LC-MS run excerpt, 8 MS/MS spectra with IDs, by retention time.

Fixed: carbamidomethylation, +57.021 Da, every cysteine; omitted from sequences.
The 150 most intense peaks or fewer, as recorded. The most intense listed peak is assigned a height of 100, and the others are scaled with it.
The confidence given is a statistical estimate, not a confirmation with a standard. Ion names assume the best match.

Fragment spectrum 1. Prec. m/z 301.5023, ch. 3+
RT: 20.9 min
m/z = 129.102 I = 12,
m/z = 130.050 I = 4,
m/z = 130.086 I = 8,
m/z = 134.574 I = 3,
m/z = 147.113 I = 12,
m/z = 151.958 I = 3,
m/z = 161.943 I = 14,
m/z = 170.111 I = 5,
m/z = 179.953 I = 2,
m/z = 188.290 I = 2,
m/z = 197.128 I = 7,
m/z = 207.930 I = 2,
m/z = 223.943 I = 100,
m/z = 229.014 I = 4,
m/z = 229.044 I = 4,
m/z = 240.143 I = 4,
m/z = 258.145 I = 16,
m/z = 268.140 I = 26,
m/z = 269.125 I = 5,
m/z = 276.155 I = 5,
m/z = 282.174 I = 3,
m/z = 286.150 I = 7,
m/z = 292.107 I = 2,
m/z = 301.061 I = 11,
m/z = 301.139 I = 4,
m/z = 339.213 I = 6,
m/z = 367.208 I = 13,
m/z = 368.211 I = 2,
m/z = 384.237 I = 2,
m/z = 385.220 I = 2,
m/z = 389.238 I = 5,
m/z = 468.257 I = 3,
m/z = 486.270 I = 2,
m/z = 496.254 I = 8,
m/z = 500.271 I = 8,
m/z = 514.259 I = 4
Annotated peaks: 147.113 y1 +K | 276.155 y2 +E | 389.238 y3 +L | 286.150 b2 +ER | 385.220 b3 +V | 514.259 b4 +E | 129.102 y1-18 | 130.086 y1-17 | 258.145 y2-18 | 500.271 y4-18 | 268.140 b2-18 | 269.125 b2-17 | 134.574 b2-18^2 | 367.208 b3-18 | 496.254 b4-18 | 486.270 a4 | 368.211 b3-18 isotope
First choice: ERVELEK (secure, 99%)
Chemical formula: C38H67N11O14
Theoretical neutral mass: 901.4869 Da
Mass error: -2.0 ppm
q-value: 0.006

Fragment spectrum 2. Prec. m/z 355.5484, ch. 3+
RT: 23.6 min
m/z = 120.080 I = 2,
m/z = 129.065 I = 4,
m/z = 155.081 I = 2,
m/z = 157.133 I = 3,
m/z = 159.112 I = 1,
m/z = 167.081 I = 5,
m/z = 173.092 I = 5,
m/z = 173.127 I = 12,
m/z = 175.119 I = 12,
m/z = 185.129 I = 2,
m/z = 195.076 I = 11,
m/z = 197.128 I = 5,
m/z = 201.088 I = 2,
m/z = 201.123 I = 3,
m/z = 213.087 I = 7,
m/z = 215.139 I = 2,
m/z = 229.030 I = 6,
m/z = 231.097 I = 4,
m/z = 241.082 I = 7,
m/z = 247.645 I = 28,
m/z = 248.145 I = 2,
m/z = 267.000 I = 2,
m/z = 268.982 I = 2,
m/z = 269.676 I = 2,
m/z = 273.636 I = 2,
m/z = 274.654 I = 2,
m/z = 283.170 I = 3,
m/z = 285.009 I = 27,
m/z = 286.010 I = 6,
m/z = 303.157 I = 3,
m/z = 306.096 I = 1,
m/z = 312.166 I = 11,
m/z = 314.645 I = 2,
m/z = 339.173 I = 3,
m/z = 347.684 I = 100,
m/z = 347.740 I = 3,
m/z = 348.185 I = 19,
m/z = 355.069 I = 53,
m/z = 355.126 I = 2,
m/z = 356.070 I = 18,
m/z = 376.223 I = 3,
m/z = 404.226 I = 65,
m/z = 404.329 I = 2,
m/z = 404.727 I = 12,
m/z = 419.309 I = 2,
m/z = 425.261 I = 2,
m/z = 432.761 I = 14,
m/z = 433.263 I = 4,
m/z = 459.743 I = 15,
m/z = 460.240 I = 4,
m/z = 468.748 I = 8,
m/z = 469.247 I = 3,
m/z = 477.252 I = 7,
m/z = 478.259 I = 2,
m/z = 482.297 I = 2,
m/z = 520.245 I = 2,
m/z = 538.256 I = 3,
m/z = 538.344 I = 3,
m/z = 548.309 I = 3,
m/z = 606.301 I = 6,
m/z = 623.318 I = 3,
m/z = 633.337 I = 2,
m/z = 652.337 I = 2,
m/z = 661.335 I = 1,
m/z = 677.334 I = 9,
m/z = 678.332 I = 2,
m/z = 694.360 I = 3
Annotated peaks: 175.119 y1 +R | 283.170 y4^2 +PHR | 376.223 y6^2 +SV | 432.761 y7^2 +L | 482.297 y8^2 +V | 201.123 b2 +TV | 548.309 y4-17 | 274.654 y4-17^2 | 173.127 a2 | 433.263 y7^2 isotope
First choice: TVLSVPHRR (probable, 90%)
Chemical formula: C46H81N17O12
Theoretical neutral mass: 1063.6251 Da
Mass error: -1.6 ppm
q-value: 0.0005

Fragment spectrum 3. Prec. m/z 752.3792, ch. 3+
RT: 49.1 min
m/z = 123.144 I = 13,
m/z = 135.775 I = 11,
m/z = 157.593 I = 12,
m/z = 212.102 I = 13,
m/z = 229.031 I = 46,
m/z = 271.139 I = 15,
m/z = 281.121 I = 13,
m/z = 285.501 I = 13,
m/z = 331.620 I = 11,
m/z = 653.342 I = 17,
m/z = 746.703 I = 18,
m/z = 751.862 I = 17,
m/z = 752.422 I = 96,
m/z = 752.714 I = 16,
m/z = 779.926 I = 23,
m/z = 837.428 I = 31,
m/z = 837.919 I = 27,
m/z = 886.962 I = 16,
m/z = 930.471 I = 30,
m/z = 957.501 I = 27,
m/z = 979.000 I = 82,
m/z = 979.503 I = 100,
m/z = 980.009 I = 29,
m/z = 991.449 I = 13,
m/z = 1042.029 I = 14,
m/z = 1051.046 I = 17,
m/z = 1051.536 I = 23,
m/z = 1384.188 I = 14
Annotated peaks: 779.926 y15^2 | 837.428 y16^2 +D | 886.962 y17^2 +V | 930.471 y18^2 +S | 979.000 y19^2 +P | 1051.046 y21^2 +GS | 212.102 b3 +GPG | 1042.029 y21-18^2 | 281.121 b4-18 | 746.703 precursor-17^3 | 979.503 y19^2 isotope | 980.009 y19^2 2nd isotope
First choice: GPGSPSVDSSSVTTVPRPSTPSR (probable, 90%)
Chemical formula: C93H155N29O36
Theoretical neutral mass: 2254.1190 Da
Mass error: -1.4 ppm
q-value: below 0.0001

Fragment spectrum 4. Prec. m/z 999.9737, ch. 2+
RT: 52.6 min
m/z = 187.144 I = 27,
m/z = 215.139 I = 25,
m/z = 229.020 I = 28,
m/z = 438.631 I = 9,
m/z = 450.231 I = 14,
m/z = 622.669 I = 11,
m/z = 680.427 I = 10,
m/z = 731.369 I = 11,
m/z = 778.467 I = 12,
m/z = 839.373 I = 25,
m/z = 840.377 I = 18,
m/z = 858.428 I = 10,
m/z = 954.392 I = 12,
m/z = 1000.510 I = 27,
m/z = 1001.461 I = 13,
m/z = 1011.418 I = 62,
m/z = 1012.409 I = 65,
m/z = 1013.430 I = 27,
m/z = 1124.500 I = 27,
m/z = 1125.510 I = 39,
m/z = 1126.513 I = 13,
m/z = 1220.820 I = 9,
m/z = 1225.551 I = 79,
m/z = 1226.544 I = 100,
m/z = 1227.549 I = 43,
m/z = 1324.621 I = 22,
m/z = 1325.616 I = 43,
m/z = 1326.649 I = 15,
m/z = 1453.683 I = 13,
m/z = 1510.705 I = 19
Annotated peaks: 450.231 y4 | 839.373 y8 | 954.392 y9 +D | 1011.418 y10 +G | 1124.500 y11 +L | 1225.551 y12 +T | 1324.621 y13 +V | 215.139 b2 +TL | 858.428 b9-17 | 187.144 a2 | 840.377 y8 isotope | 1226.544 y12 isotope | 1227.549 y12 2nd isotope
First choice: TLTSSGQVTLGDACSASTSR (probable, 90%)
Chemical formula: C78H135N25O34S
Theoretical neutral mass: 1997.9324 Da
Mass error: +0.2 ppm
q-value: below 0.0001

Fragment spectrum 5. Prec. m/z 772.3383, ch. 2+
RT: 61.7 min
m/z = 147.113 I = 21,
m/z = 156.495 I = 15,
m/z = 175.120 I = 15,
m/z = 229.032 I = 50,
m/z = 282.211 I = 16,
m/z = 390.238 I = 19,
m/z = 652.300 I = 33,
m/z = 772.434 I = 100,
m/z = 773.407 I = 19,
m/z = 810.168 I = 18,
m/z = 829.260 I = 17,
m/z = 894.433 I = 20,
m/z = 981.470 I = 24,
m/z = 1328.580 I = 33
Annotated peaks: 175.120 y1 +R | 652.300 y6 | 894.433 y8 +LE | 981.470 y9 +S | 1328.580 y12 +SEM
First choice: SQSEMSLEGFSEGR (probable, 90%)
Chemical formula: C62H98N18O26S
Theoretical neutral mass: 1542.6620 Da
Mass error: +0.0 ppm
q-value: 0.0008

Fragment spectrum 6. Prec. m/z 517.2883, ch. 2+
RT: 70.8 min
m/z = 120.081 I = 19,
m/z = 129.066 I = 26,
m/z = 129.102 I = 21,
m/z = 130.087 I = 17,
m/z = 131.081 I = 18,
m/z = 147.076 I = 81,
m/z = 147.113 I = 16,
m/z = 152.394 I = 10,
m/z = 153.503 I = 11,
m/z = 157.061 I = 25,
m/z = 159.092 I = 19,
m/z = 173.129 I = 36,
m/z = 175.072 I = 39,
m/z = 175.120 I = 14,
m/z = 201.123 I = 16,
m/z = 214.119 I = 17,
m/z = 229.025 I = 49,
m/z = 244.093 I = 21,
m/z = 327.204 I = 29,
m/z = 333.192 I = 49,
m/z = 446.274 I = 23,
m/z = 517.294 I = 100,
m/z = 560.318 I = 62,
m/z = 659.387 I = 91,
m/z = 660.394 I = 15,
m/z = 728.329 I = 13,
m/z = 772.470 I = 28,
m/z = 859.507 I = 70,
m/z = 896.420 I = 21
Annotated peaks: 147.113 y1 +K | 333.192 y2 +W | 446.274 y3 +L | 560.318 y4 +N | 659.387 y5 +V | 772.470 y6 +L | 859.507 y7 +S | 175.072 b2 +SS | 129.102 y1-18 | 130.087 y1-17 | 157.061 b2-18 | 244.093 b3-18 | 147.076 a2 | 173.129 internal SL-28 | 201.123 internal SL | 214.119 internal VN | 327.204 internal LVN | 159.092 imm(W) | 660.394 y5 isotope
First choice: SSSLVNLWK (secure, 99%)
Chemical formula: C47H76N12O14
Theoretical neutral mass: 1032.5604 Da
Mass error: +1.6 ppm
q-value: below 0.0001

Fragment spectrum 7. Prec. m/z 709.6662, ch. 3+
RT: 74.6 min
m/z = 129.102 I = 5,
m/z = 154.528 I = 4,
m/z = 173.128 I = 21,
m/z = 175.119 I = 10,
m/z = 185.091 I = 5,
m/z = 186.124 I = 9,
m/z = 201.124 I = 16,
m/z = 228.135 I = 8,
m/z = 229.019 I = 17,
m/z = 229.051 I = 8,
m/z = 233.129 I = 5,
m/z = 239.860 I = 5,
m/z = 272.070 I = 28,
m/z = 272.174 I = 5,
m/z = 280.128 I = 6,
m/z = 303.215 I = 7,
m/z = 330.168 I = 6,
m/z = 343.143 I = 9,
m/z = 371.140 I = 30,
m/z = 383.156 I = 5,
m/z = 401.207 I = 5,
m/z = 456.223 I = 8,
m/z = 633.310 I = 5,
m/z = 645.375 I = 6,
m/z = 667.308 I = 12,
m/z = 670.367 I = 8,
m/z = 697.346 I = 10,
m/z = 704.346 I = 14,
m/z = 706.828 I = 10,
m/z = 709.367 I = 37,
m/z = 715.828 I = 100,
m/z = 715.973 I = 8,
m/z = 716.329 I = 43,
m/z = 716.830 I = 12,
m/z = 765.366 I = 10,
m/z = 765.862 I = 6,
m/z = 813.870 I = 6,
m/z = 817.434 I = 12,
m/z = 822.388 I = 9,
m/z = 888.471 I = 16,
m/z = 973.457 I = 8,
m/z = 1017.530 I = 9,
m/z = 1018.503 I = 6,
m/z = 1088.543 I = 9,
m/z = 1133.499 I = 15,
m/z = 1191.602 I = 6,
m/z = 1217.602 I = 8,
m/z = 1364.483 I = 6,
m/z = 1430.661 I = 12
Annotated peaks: 175.119 y1 +R | 303.215 y2 +K | 670.367 y5 +HTE | 973.457 y8 +GMD | 1133.499 y9 +C | 667.308 y11^2 +SL | 1430.661 y12 +P | 715.828 y12^2 | 765.366 y13^2 +V | 822.388 y14^2 +N | 272.070 b2 +[Gln->pyro-Glu]-QC | 371.140 b3 +V | 706.828 y12-18^2 | 813.870 y14-17^2 | 343.143 a3 | 185.091 internal PS | 228.135 internal IN | 716.329 y12^2 isotope | 716.830 y12^2 2nd isotope | 765.862 y13^2 isotope
First choice: [Gln->pyro-Glu]-QCVINVPSLCGMDHTEKR (secure, 99%)
Chemical formula: C87H143N27O29S3
Theoretical neutral mass: 2125.9707 Da
Mass error: +2.8 ppm
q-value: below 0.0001
Another precursor seems to contribute: SLEAEALAEDIEK, charge 2, m/z 709.36; its peaks: 201.124 b2 | 330.168 b3 | 401.207 b4 | 633.310 y5 | 704.346 y6 | 817.434 y7 | 888.471 y8 | 1217.602 y11

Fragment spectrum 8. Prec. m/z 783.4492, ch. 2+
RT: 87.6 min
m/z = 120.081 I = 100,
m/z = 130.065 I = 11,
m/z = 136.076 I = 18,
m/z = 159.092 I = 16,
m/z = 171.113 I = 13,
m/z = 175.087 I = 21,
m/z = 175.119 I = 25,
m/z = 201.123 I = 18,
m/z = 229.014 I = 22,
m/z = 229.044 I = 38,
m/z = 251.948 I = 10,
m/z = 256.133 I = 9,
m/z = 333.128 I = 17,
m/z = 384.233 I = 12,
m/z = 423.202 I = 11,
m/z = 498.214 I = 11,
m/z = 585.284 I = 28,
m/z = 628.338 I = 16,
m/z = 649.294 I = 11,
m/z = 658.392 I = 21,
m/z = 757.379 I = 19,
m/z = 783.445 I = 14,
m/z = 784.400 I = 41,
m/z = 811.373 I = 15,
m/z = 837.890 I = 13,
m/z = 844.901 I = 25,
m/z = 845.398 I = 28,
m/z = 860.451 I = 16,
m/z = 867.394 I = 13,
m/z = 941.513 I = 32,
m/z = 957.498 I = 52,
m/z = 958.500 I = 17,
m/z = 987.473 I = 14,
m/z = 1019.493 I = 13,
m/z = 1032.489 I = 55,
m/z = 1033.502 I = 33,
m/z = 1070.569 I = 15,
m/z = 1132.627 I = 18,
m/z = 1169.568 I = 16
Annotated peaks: 175.119 y1 +R | 628.338 y5 | 757.379 y6 +E | 957.498 y8 +SL | 1070.569 y9 +L | 384.233 y3-18 | 783.445 precursor^2 | 958.500 y8 isotope
First choice: LLPTALSLEEPNIR (probable, 90%)
Chemical formula: C70H120N18O22
Theoretical neutral mass: 1564.8825 Da
Mass error: +0.9 ppm
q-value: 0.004

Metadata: Sample species: Homo sapiens. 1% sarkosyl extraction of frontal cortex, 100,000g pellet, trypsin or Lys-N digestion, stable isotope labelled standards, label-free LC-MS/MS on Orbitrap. Sample details: material: frontal cortex; clinical group: Alzheimer's disease. Cleaved with trypsin. Fragmentation: HCD; instrument: Orbitrap Eclipse.